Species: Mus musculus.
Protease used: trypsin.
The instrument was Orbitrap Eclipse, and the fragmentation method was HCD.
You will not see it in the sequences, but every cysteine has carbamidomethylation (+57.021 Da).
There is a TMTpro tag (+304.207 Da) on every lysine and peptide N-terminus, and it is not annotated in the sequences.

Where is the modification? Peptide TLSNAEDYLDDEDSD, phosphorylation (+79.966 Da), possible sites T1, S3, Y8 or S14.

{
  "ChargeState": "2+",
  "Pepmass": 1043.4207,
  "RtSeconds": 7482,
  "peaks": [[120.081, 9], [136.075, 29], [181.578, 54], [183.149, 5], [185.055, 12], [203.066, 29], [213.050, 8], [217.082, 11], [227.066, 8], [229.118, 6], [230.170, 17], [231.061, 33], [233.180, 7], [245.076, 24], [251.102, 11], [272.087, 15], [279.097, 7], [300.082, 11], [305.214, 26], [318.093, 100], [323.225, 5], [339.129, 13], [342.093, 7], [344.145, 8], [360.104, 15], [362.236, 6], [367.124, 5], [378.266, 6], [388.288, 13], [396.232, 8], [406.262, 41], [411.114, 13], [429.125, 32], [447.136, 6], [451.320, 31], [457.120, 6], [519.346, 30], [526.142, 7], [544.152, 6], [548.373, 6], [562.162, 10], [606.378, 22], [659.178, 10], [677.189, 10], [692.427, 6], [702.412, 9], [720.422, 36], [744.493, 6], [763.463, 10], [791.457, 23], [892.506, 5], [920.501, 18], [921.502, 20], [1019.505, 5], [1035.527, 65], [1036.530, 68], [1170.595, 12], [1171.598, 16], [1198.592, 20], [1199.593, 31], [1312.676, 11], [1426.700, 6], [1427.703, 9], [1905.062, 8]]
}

TLSNAEDYLDDEDS[+79.9663]D, modified at S14. The ion evidence from b8 at 1198.592 and b10 at 1426.700 matches a modified S14 and not a modification on Y8. Checked against b4 at 720.422, b5 at 791.457 and b7 at 1035.527: S14 fits, no fit for S3. Judged by b1 at 406.262, b4 at 720.422 and b7 at 1035.527, the fit is to S14 and not to T1.

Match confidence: 99%
Matched peaks:
406.262 → b1
519.346 → b2
606.378 → b3
720.422 → b4
791.457 → b5
920.501 → b6
1035.527 → b7
1198.592 → b8
1426.700 → b10
203.066 → y2-H3PO4
318.093 → y3-H3PO4
447.136 → y4-H3PO4
562.162 → y5-H3PO4
677.189 → y6-H3PO4
702.412 → b4-H2O
378.266 → a1
692.427 → a4
763.463 → a5
892.506 → a6
1170.595 → a8
217.082 → internal ED-CO
227.066 → internal ED-H2O
229.118 → internal LD
231.061 → internal DD
245.076 → internal ED
251.102 → internal DY-CO
279.097 → internal DY
342.093 → internal DDE-H2O
344.145 → internal LDD
360.104 → internal DDE
136.075 → Y immonium
305.214 → whole tag
921.502 → b6+i
1036.530 → b7+i
1171.598 → a8+i
1427.703 → b10+i